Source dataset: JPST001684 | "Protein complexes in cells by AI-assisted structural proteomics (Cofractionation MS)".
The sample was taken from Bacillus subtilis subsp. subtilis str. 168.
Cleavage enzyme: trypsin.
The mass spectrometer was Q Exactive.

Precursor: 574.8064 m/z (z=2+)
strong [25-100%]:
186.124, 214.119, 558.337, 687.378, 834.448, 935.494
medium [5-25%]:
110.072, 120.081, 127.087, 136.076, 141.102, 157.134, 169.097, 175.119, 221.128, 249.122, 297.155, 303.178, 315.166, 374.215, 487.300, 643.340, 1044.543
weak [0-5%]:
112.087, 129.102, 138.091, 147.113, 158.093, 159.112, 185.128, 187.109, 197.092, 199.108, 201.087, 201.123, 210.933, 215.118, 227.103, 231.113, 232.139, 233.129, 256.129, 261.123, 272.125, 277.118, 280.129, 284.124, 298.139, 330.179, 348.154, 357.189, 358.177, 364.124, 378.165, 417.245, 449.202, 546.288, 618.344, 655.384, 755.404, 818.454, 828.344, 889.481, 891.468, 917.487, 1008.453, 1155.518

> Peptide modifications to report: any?
The answer is no.

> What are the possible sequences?
  NVTFEAIAAGR (0.99)

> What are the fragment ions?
{"112.087": "immonium R-NH3", "120.081": "immonium F", "157.134": "int. AI-CO", "158.093": "y1-NH3", "175.119": "y1", "185.128": "int. AI", "186.124": "a2", "197.092": "b2-NH3", "201.087": "int. EA", "201.123": "int. VT", "214.119": "b2", "221.128": "int. TF-CO", "231.113": "int. TF-H2O", "232.139": "y2", "249.122": "int. TF", "277.118": "int. FE", "297.155": "b3-H2O", "298.139": "b3-NH3", "303.178": "y3", "315.166": "b3", "348.154": "int. FEA", "357.189": "y4-NH3", "374.215": "y4", "378.165": "int. TFE", "449.202": "int. TFEA", "487.300": "y5", "558.337": "y6", "687.378": "y7", "834.448": "y8", "935.494": "y9"}

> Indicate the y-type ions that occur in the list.
y1, y2, y3, y4, y5, y6, y7, y8 and y9.

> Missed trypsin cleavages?
It has none.

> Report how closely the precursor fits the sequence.
That is an error of -0.3 ppm, since the calculated m/z is 574.8066.

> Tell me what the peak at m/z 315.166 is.
The signal at m/z 315.166 corresponds to b3, namely the first 3 residues (NVT), charge 1+.